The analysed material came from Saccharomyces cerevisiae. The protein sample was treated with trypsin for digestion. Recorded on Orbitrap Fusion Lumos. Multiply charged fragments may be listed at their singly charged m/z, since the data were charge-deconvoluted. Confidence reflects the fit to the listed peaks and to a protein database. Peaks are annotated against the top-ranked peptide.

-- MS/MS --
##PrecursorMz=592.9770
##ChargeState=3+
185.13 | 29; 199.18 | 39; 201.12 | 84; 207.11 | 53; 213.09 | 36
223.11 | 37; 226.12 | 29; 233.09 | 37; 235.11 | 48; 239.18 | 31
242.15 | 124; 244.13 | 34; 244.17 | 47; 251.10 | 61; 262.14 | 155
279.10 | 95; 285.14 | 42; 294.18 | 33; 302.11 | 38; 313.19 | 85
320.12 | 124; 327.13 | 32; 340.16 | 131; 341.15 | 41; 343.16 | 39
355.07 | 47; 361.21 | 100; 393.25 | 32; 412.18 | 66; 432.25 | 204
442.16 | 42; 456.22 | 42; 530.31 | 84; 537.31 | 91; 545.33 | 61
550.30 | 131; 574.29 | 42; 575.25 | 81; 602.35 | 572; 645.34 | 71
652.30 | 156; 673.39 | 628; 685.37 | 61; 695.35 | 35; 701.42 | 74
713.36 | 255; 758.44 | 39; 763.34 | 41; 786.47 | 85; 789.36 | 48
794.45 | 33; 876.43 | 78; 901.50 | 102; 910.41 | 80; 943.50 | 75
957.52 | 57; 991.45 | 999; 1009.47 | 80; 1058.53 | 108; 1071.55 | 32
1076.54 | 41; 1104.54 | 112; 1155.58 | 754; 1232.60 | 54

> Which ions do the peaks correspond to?
262.14 [y2], 361.21 [y3], 432.25 [y4], 545.33 [y5], 602.35 [y6], 673.39 [y7], 786.47 [y8], 901.50 [y9], 340.16 [b3], 550.30 [b5], 713.36 [b6], 876.43 [b7], 991.45 [b8], 1104.54 [b9], 1232.60 [b11], 244.13 [y2-H2O], 695.35 [b6-H2O], 685.37 [a6], 1076.54 [a9], 185.13 [internal IA], 242.15 [internal IAG], 251.10 [internal YD-CO], 279.10 [internal YD], 313.19 [internal AGIA], 442.16 [internal YYD], 652.30 [internal PLYYD]

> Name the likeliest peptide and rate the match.
TTHPLYYDIAGIAVDK (0.99)

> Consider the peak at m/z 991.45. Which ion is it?
Identity of m/z 991.45: b8 - the first 8 residues (TTHPLYYD), charge 1+.

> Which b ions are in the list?
b3, b5, b6, b7, b8, b9 and b11.

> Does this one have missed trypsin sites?
None.